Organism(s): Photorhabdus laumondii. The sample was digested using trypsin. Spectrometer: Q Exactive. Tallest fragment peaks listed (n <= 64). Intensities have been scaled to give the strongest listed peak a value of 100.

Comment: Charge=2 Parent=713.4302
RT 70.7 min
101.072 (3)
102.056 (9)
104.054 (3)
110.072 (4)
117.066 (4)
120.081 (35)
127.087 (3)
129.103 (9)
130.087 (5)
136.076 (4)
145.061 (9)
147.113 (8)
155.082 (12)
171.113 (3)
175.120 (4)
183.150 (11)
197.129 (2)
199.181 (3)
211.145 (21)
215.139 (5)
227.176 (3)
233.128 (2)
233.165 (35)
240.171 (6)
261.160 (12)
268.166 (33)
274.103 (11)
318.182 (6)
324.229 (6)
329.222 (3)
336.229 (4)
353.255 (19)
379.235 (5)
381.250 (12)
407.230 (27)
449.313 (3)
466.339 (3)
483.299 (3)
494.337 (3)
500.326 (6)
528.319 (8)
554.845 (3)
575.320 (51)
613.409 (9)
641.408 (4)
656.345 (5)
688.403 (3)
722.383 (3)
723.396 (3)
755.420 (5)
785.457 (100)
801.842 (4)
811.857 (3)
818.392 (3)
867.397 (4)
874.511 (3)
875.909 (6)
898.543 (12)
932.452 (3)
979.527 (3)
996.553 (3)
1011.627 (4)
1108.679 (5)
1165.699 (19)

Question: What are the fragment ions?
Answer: 147.113 (y1), 407.230 (y3), 575.320 (y5), 688.403 (y6), 785.457 (y7), 898.543 (y8), 1011.627 (y9), 1108.679 (y10), 554.845 (y10^2+), 1165.699 (y11), 261.160 (b2), 318.182 (b3), 528.319 (b5), 641.408 (b6), 129.103 (y1-H2O), 130.087 (y1-NH3), 233.165 (a2), 500.326 (a5), 613.409 (a6), 127.087 (int(GP-CO)), 155.082 (int(GP)), 171.113 (int(LG)), 183.150 (int(PL-CO)), 199.181 (int(LI-CO)), 211.145 (int(PL)), 227.176 (int(LI)), 268.166 (int(LGP)), 324.229 (int(PLI)), 379.235 (int(PIPA)), 381.250 (int(LGPL)), 120.081 (F immonium), 136.076 (Y immonium)

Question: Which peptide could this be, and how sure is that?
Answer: FLGPLIPIPAPYK
Estimated confidence: very strong, 99%

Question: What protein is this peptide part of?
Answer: Outer membrane permeability protein SanA (sanA, A0A6L9JFB0), residues 202 to 214.